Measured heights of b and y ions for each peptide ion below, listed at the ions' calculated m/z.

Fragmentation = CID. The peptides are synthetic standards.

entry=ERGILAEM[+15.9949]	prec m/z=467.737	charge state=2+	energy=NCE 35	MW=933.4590
peak_mz  RA  assignment
166.053  100  y1
285.174  17  b5++
286.151  9  b2
295.096  38  y2
366.133  47  y3
385.214  11  b7++
403.215  2  y7++
456.257  21  b4
479.217  11  y4
569.341  34  b5
640.378  38  b6
649.323  30  y6
769.420  60  b7

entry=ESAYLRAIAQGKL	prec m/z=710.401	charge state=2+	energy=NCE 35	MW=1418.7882
peak_mz  RA  assignment
260.197  6  y2
288.119  3  b3
315.203  2  y6++
317.218  18  y3
350.721  2  y7++
428.772  15  y8++
445.277  11  y4
451.182  6  b4
452.748  2  b8++
485.314  2  y9++
488.267  3  b9++
516.314  39  y5
552.296  3  b10++
564.266  7  b5
566.846  10  y10++
580.807  3  b11++
602.364  24  y11++
629.398  13  y6
644.854  27  b12++
645.880  47  y12++
700.435  30  y7
720.367  10  b6
791.405  11  b7
856.536  13  y8
904.489  100  b8
969.620  14  y9
975.526  69  b9
1103.584  85  b10
1132.684  6  y10
1160.606  49  b11
1203.721  2  y11

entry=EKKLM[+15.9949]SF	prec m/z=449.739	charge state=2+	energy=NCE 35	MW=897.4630
peak_mz  RA  assignment
166.086  37  y1
253.118  45  y2
258.145  2  b2
323.683  2  b5++
367.199  30  b6++
385.217  100  y6++
386.240  5  b3
400.154  42  y3
499.324  5  b4
513.238  7  y4
641.333  52  y5
646.359  13  b5
733.391  27  b6

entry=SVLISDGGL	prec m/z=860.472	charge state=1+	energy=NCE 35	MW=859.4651
peak_mz  RA  assignment
300.192  10  b3
361.172  2  y4
413.276  17  b4
448.204  27  y5
500.308  10  b5
561.288  29  y6
615.335  17  b6
672.356  41  b7
674.372  36  y7
729.378  100  b8
773.440  4  y8

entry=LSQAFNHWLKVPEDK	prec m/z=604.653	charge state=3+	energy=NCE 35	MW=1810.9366
peak_mz  RA  assignment
201.123  6  b2
244.621  8  y4++
262.140  28  y2
329.182  3  b3
358.203  1  y6++
400.219  6  b4
488.235  16  y4
492.738  1  b8++
507.785  4  y8++
547.287  3  b5
549.280  5  b9++
576.314  7  y9++
587.304  12  y5
613.327  2  b10++
633.336  12  y10++
662.862  22  b11++
706.870  49  y11++
715.398  8  y6
742.388  87  y12++
775.909  100  b13++
798.389  53  b7
806.418  70  y13++
828.483  4  y7
833.423  17  b14++
849.934  67  y14++
984.469  2  b8
1014.562  2  y8
1097.553  8  b9
1151.621  1  y9
1324.716  1  b11

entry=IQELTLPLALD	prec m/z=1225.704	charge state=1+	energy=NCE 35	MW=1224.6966
peak_mz  RA  assignment
371.193  2  b3
484.277  1  b4
528.303  100  y5
585.324  4  b5
641.387  20  y6
698.408  33  b6
742.435  7  y7
795.461  2  b7
855.519  9  y8
908.545  12  b8
979.582  58  b9
984.561  5  y9
1092.666  79  b10
1112.620  7  y10